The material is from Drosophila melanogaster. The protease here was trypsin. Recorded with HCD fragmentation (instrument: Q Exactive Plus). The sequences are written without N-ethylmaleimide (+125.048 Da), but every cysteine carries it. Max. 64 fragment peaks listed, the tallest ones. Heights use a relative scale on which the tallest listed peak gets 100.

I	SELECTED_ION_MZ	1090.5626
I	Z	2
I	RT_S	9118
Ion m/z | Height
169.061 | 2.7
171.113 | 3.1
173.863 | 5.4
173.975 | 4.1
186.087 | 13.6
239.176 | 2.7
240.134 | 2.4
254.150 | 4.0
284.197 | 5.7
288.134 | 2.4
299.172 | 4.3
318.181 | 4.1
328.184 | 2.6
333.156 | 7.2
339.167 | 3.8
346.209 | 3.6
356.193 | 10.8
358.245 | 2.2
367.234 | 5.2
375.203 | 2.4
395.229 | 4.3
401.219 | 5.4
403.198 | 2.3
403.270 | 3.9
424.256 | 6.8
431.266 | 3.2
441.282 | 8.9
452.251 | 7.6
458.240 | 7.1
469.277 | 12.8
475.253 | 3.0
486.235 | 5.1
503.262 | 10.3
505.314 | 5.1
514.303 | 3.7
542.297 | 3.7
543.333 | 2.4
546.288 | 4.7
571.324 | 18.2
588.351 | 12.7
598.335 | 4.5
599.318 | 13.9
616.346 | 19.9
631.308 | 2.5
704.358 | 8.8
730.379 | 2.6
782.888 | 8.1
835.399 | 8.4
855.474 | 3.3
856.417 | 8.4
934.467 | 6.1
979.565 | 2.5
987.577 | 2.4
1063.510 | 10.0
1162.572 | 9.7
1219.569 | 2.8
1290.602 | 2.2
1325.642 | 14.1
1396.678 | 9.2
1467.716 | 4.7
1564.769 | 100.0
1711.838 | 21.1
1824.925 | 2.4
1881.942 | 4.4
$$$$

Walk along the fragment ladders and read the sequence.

The precursor m/z of 1090.5626 at charge 2+ translates to a neutral mass of 2179.111 Da.

y series, C-terminal residue first, counted from water plus a proton (19.018):
y 346.209: +327.191 = residues left unassigned
y 475.253: +129.044 = E
y 546.288: +71.035 = A
y 704.358: +158.070 = a gap that could be A + S, or G + T
y 835.399: +131.041 = M
y 934.467: +99.068 = V
y 1063.510: +129.043 = E
y 1162.572: +99.062 = V
y 1325.642: +163.070 = Y
y 1396.678: +71.036 = A
y 1467.716: +71.038 = A
y 1564.769: +97.053 = P
y 1711.838: +147.069 = F
y 1824.925: +113.087 = L/I
y 1881.942: +57.017 = G
What remains between the final y ion and the whole peptide (MH+)? 298.18 = residues left unassigned

b series (read from the N-terminus; start 1.007, a proton):
b2 186.087: +185.080 = a gap that could be A + N, or G + Q
b3 299.172: +113.085 = L/I
b4 356.193: +57.021 = G
b5 469.277: +113.084 = L/I
b6 616.346: +147.069 = F
b 855.474: +239.128 = residues left unassigned

Reading, N- to C-terminus: [185.080]LGLFPAAYVEVM[158.070]AE[327.191] (unresolved stretches are given as masses). Read L as L or I.

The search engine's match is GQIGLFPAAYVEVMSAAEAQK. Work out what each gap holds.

185.080 = GQ (calculated 185.080)
158.070 = SA (calculated 158.069)
327.191 = AQK (calculated 327.191)
The peptide's calculated mass is 2179.098 Da.

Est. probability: 0.99
Assigned peaks: 169.061 -> b2-NH3 | 171.113 -> internal IG | 186.087 -> b2 | 240.134 -> internal PAA | 284.197 -> internal IGL | 299.172 -> b3 | 318.181 -> internal GLF | 328.184 -> internal VEV | 339.167 -> b4-NH3 | 346.209 -> y3 | 356.193 -> b4 | 403.198 -> internal PAAY | 431.266 -> internal IGLF | 441.282 -> a5 | 452.251 -> b5-NH3 | 469.277 -> b5 | 475.253 -> y4 | 546.288 -> y5 | 588.351 -> a6 | 598.335 -> b6-H2O | 599.318 -> b6-NH3 | 616.346 -> b6 | 631.308 -> internal PAAYVE | 704.358 -> y7 | 782.888 -> y15(2+) | 835.399 -> y8 | 855.474 -> b9 | 856.417 -> y16(2+) | 934.467 -> y9 | 1063.510 -> y10 | 1162.572 -> y11 | 1325.642 -> y12 | 1396.678 -> y13 | 1467.716 -> y14 | 1564.769 -> y15 | 1711.838 -> y16 | 1824.925 -> y17 | 1881.942 -> y18